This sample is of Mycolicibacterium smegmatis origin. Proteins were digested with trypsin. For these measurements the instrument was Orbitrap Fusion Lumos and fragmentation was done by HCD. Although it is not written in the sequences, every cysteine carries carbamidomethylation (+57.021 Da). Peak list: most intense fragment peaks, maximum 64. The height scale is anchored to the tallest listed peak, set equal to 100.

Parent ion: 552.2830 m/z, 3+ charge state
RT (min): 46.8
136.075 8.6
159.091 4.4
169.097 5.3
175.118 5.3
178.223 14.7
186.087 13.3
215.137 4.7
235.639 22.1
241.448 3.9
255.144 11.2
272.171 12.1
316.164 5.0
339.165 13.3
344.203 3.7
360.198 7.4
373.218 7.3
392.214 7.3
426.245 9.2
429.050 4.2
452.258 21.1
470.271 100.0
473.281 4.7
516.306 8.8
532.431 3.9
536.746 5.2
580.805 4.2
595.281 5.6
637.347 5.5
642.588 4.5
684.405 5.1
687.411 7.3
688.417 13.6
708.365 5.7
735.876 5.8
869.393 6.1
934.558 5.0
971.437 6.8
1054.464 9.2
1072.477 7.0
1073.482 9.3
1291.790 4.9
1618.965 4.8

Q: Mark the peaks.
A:
175.118 → y1
272.171 → y2
373.218 → y3
470.271 → y4
235.639 → y4++
684.405 → y6
186.087 → b2
971.437 → b8
1072.477 → b9
536.746 → b9++
255.144 → y2-NH3
452.258 → y4-H2O
1054.464 → b9-H2O
215.137 → int TL
159.091 → imm W
1073.482 → b9 isotope

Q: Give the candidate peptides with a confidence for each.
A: GQISHWFDTLPTPR (confidence 0.99)

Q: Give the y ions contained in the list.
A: y1, y2, y3, y4 and y6.

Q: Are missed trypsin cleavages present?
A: No missed cleavages.